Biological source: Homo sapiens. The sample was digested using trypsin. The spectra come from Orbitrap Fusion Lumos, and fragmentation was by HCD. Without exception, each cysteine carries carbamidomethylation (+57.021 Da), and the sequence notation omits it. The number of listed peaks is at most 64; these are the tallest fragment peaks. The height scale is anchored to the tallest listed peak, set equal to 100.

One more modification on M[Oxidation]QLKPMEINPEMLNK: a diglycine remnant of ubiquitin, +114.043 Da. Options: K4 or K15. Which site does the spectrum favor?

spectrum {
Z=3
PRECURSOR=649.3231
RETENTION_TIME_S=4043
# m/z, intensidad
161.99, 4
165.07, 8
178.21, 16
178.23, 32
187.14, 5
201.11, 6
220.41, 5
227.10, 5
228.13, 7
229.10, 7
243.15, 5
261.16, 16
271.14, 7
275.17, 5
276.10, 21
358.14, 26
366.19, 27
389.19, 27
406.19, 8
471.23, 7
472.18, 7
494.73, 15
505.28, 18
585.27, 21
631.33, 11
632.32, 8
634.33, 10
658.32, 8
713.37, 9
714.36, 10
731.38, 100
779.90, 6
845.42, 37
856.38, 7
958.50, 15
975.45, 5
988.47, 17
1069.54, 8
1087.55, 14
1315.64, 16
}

With the modification at K4, the peptide reads M[Oxidation]QLK[GG]PMEINPEMLNK. The ion evidence from y6(2+) at 366.19, y4 at 505.28 and y6 at 731.38 matches a modified K4 and not a modification on K15.

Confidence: 99%
Peak assignments:
| m/z | ion |
|---|---|
| 201.11 | internal PM-CO |
| 227.10 | internal PE |
| 228.13 | internal IN |
| 229.10 | internal PM |
| 243.15 | y2-H2O |
| 261.16 | y2 |
| 276.10 | b2 |
| 358.14 | internal PME |
| 366.19 | y6(2+) |
| 389.19 | b3 |
| 471.23 | internal PMEI |
| 494.73 | b7(2+) |
| 505.28 | y4 |
| 585.27 | internal PMEIN |
| 631.33 | b4 |
| 634.33 | y5 |
| 658.32 | y11(2+) |
| 713.37 | y6-H2O |
| 731.38 | y6 |
| 845.42 | y7 |
| 958.50 | y8 |
| 988.47 | b7 |
| 1069.54 | y9-H2O |
| 1087.55 | y9 |
| 1315.64 | y11 |